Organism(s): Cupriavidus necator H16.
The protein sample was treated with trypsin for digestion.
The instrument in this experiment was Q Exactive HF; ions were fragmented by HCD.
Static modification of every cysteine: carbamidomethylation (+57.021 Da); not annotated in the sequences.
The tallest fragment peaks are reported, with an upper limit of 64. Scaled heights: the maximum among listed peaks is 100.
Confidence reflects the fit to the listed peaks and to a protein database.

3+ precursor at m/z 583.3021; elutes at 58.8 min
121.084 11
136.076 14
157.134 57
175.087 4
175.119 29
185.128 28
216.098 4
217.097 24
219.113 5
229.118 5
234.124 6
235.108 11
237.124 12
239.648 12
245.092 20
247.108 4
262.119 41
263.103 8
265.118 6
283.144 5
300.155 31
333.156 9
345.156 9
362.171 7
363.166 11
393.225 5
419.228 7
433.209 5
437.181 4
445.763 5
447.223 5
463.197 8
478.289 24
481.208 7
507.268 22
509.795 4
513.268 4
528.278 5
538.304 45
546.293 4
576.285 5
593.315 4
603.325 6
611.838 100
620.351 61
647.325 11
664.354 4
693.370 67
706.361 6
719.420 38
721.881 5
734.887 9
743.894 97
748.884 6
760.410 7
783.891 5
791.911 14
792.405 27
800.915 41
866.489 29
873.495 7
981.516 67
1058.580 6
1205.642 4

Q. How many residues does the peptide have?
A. 14 amino acid residues.

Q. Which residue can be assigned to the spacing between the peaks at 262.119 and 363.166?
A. Spacing 101.047 -> threonine (T), residue mass 101.048.

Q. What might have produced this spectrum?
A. FNTYFGQLLADFRR
Posterior probability: 0.99

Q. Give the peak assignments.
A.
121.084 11 ?
136.076 14 imm(Y)
157.134 57 ?
175.087 4 ?
175.119 29 y1
185.128 28 ?
216.098 4 int(NT)
217.097 24 ?
219.113 5 ?
229.118 5 ?
234.124 6 a2
235.108 11 int(DF-CO)
237.124 12 int(TY-CO)
239.648 12 y3++
245.092 20 b2-NH3
247.108 4 int(TY-H2O)
262.119 41 b2
263.103 8 int(DF)
265.118 6 int(TY)
283.144 5 ?
300.155 31 ?
333.156 9 int(FGQ)
345.156 9 b3-H2O
362.171 7 ?
363.166 11 b3
393.225 5 ?
419.228 7 ?
433.209 5 ?
437.181 4 ?
445.763 5 y7++
447.223 5 ?
463.197 8 ?
478.289 24 y3
481.208 7 ?
507.268 22 ?
509.795 4 y8++
513.268 4 ?
528.278 5 ?
538.304 45 y9++
546.293 4 ?
576.285 5 y4-NH3
593.315 4 y4
603.325 6 y10-NH3++
611.838 100 y10++
620.351 61 ?
647.325 11 y5-NH3
664.354 4 y5
693.370 67 y11++
706.361 6 ?
719.420 38 ?
721.881 5 ?
734.887 9 y12-H2O++
743.894 97 y12++
748.884 6 ?
760.410 7 y6-NH3
783.891 5 ?
791.911 14 y13-H2O++
792.405 27 y13-NH3++
800.915 41 y13++
866.489 29 ?
873.495 7 y7-NH3
981.516 67 ?
1058.580 6 y9-NH3
1205.642 4 y10-NH3
Probably mixed in: ALDFVLNFAR, charge 2, m/z 583.32; its peaks: 185.128 [b2]; 300.155 [b3]; 393.225 [y3]; 447.223 [b4]; 507.268 [y4]; 546.293 [b5]; 620.351 [y5]; 719.420 [y6]; 866.489 [y7]; 981.516 [y8]